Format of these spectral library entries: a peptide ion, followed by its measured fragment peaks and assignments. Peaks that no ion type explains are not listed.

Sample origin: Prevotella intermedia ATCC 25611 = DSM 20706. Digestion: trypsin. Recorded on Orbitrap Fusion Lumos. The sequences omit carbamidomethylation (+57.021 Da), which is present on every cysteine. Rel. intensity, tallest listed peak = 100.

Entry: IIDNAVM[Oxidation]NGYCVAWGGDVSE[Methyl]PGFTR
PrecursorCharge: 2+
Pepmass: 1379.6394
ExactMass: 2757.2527
peak_list:
- [112.087, 2.7, "immonium R-NH3"]
- [136.075, 5.8, "immonium Y"]
- [158.092, 3.2, "y1-NH3"]
- [175.118, 22.4, "y1"]
- [186.087, 2.6, "int NA"]
- [199.180, 6.6, "a2"]
- [227.175, 5.5, "b2"]
- [230.077, 4.8, "int DN"]
- [262.085, 5.4, "int M[Oxidation]N"]
- [276.167, 10.1, "y2"]
- [285.156, 6.5, "int NAV"]
- [301.114, 17.7, "int DNA"]
- [343.161, 6.5, "int IDN"]
- [400.182, 12.2, "int DNAV"]
- [414.198, 14.5, "int IDNA"]
- [423.237, 4.1, "y3"]
- [456.245, 4.0, "b4"]
- [480.256, 3.9, "y4"]
- [482.168, 4.6, "int M[Oxidation]NGY"]
- [499.290, 6.6, "a5"]
- [510.254, 3.7, "b5-NH3"]
- [527.282, 17.4, "b5"]
- [559.299, 3.3, "y5-H2O"]
- [560.282, 17.1, "y5-NH3"]
- [577.309, 100.0, "y5"]
- [720.367, 13.8, "y6"]
- [807.399, 25.7, "y7"]
- [906.466, 38.2, "y8"]
- [944.450, 4.1, "b9"]
- [1021.495, 4.2, "y9"]
- [1078.514, 10.2, "y10"]
- [1117.516, 3.4, "y11-H2O"]
- [1135.536, 60.5, "y11"]
- [1321.615, 46.8, "y12"]
- [1392.651, 52.8, "y13"]
- [1491.723, 13.9, "y14"]
- [1651.751, 27.1, "y15"]
- [1814.816, 6.9, "y16"]
- [1871.826, 11.2, "y17"]
- [1985.874, 9.7, "y18"]
Reliability: very likely

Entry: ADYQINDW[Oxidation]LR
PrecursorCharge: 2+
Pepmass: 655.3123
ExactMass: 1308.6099
peak_list:
- [101.071, 5.8, "immonium Q"]
- [136.076, 100.0, "immonium Y"]
- [159.076, 7.3, "a2"]
- [175.119, 26.1, "y1"]
- [187.071, 7.2, "b2"]
- [200.140, 2.8, "int IN-CO"]
- [214.156, 2.7, "int QI-CO"]
- [228.134, 6.4, "int IN"]
- [242.151, 2.7, "int QI"]
- [251.103, 11.8, "int DY-CO"]
- [279.098, 3.9, "int DY"]
- [288.203, 5.9, "y2"]
- [292.129, 31.1, "int YQ"]
- [343.161, 2.9, "int IND"]
- [350.135, 11.1, "b3"]
- [407.157, 4.8, "int DYQ"]
- [460.184, 3.9, "b4-H2O"]
- [471.743, 8.2, "y7-H2O++"]
- [472.267, 25.5, "y3-H2O"]
- [478.194, 10.7, "b4"]
- [490.278, 26.2, "y3"]
- [574.250, 2.9, "b5-NH3"]
- [605.305, 13.1, "y4"]
- [701.339, 5.8, "y5-H2O"]
- [702.324, 5.7, "y5-NH3"]
- [719.348, 62.2, "y5"]
- [814.423, 4.8, "y6-H2O"]
- [815.413, 4.7, "y6-NH3"]
- [832.432, 61.8, "y6"]
- [942.479, 6.4, "y7-H2O"]
- [943.464, 23.0, "y7-NH3"]
- [960.491, 22.6, "y7"]
- [1123.554, 7.8, "y8"]
Reliability: very likely

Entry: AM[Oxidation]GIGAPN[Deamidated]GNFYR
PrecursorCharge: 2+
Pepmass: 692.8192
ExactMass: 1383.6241
peak_list:
- [104.052, 2.8, "immonium M"]
- [120.080, 18.1, "immonium F"]
- [136.075, 9.5, "immonium Y"]
- [143.117, 3.6, "int GI-CO"]
- [155.081, 8.4, "b2-CH4SO"]
- [171.112, 3.6, "int GI"]
- [175.118, 11.8, "y1"]
- [205.064, 4.1, "int M[Oxidation]G"]
- [212.103, 4.9, "b3-CH4SO"]
- [219.079, 30.4, "b2"]
- [226.118, 4.7, "int GAP"]
- [228.134, 4.9, "int GIG"]
- [262.118, 4.1, "int NF"]
- [276.101, 33.7, "b3"]
- [318.147, 5.8, "int M[Oxidation]GI"]
- [338.182, 3.9, "y2"]
- [361.190, 20.0, "a4"]
- [382.209, 5.0, "b5-CH4SO"]
- [389.186, 3.7, "b4"]
- [418.211, 4.3, "a5"]
- [434.701, 11.9, "y7++"]
- [446.207, 2.1, "b5"]
- [453.246, 21.0, "b6-CH4SO"]
- [485.251, 2.5, "y3"]
- [489.249, 7.2, "a6"]
- [499.233, 2.3, "b6-H2O"]
- [517.242, 2.7, "b6"]
- [582.268, 2.3, "y4-NH3"]
- [599.294, 2.4, "y4"]
- [639.289, 2.3, "y5-NH3"]
- [656.315, 56.6, "y5"]
- [660.821, 4.5, "precursor-CH4SO++"]
- [754.320, 2.7, "y6-NH3"]
- [771.341, 19.2, "y6"]
- [851.371, 9.2, "y7-NH3"]
- [868.394, 100.0, "y7"]
- [939.431, 7.5, "y8"]
- [979.432, 2.3, "y9-NH3"]
- [996.452, 70.9, "y9"]
- [1109.534, 6.2, "y10"]
- [1166.556, 32.0, "y11"]
Reliability: near certain